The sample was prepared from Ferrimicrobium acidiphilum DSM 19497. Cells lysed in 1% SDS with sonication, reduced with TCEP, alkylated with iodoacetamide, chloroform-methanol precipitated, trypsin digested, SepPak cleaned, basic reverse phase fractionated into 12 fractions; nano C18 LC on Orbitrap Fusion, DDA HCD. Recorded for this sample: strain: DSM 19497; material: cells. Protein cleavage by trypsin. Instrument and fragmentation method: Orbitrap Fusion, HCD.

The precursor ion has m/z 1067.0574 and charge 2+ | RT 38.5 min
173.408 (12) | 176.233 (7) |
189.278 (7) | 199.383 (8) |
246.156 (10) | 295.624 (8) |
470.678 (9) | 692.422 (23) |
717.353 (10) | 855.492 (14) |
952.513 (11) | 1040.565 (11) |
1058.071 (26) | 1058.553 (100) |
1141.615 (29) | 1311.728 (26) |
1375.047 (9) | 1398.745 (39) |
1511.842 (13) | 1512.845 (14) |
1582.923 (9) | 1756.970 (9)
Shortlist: {"QTFSSALSGLTANYPHLVAR": 0.90}
Mods: none; Calculated monoisotopic mass: 2132.1015 Da; Explained intensity: 81%; Bonds covered: 9 of 19; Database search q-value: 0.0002; Protein: PBP domain-containing protein (FEAC_05050, A0A0D8FYS0); Organism: Ferrimicrobium acidiphilum; Order taken from the database: Q1-T2, F3-A6, G9-L10, A12-N13, P15-V18, A19-R20
Fragment assignments: precursor-NH3^2 at 1058.553 | y13 at 1398.745 | y10 at 1141.615 | precursor-H2O^2 at 1058.071 | y12 at 1311.728 | y6 at 692.422 | y14+i at 1512.845 | y7 at 855.492 | y14 at 1511.842 | y18^2 at 952.513 | y9 at 1040.565 | y2 at 246.156 | b7-H2O at 717.353